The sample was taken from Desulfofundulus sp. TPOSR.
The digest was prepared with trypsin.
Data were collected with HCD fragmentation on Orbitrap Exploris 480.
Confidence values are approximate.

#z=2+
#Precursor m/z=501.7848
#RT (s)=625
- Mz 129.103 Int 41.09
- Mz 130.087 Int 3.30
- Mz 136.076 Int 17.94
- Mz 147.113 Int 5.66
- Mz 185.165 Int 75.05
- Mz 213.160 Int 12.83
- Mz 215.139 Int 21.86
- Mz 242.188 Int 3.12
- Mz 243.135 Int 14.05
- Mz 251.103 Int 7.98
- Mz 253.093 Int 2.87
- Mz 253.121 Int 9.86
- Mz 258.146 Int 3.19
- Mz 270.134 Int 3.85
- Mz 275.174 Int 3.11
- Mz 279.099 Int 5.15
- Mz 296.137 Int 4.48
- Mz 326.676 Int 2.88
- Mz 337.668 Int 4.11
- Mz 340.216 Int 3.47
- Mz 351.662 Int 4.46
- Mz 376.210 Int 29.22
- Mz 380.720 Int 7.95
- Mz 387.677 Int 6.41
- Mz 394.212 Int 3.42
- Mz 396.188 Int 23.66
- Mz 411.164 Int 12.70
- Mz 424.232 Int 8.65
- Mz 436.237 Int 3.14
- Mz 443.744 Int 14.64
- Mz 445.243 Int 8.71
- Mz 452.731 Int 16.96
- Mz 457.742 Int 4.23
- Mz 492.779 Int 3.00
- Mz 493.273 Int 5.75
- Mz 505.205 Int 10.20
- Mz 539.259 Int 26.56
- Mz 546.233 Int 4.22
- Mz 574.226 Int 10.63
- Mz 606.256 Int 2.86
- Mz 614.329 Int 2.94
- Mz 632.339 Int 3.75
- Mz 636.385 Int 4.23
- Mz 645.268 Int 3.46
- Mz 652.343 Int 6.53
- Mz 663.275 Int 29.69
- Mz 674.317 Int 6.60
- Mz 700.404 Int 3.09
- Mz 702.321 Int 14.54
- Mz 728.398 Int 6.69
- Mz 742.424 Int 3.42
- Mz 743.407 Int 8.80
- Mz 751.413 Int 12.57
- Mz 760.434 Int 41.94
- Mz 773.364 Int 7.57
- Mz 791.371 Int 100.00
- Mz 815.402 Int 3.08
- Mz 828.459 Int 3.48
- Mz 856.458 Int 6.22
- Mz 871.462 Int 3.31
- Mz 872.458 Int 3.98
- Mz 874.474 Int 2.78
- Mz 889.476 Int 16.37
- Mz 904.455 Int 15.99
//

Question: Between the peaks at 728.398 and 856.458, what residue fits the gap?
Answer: Subtraction gives 128.060, which matches the residue mass of glutamine (Q) (128.059).

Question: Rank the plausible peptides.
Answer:
1) LESLREQK: 95%

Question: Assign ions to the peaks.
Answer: y1-H2O = 129.103, y1-NH3 = 130.087, y1 = 147.113, a2 = 215.139, b2 = 243.135, y2-NH3 = 258.146, y2 = 275.174, y6++ = 380.720, y7-H2O++ = 436.237, y7++ = 445.243, parent-H2O++ = 492.779, parent-NH3++ = 493.273, a6 = 700.404, b6 = 728.398, y6-H2O = 742.424, y6-NH3 = 743.407, y6 = 760.434, a7 = 828.459, b7 = 856.458, y7-H2O = 871.462, y7-NH3 = 872.458, y7 = 889.476

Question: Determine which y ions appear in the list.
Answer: y1, y2, y6 and y7.

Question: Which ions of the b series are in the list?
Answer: b2, b6 and b7.

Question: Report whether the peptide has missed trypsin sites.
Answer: The number of missed sites is 1: after R5.